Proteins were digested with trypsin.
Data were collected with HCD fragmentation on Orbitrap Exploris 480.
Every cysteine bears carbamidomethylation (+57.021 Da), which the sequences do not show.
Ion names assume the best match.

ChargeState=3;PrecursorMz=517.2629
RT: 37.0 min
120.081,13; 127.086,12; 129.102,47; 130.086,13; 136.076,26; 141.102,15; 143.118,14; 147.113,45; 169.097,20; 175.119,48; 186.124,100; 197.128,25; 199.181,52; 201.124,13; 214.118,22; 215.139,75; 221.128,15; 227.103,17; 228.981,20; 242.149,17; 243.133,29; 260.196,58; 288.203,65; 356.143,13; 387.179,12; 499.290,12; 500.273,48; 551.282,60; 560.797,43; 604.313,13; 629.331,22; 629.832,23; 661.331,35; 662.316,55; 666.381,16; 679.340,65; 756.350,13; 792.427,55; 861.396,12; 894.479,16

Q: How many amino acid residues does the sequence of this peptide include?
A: 13 residues long.

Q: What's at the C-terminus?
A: K = lysine.

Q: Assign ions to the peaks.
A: {"y1-H2O": 129.102, "y1-NH3": 130.086, "imm Y": 136.076, "y1": 147.113, "a2": 186.124, "b2": 214.118, "y2": 260.196, "internal PEE": 356.143, "y9++": 560.797, "y10++": 604.313, "y5": 666.381}

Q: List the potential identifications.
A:
* NVESPEEVYKDIK	firm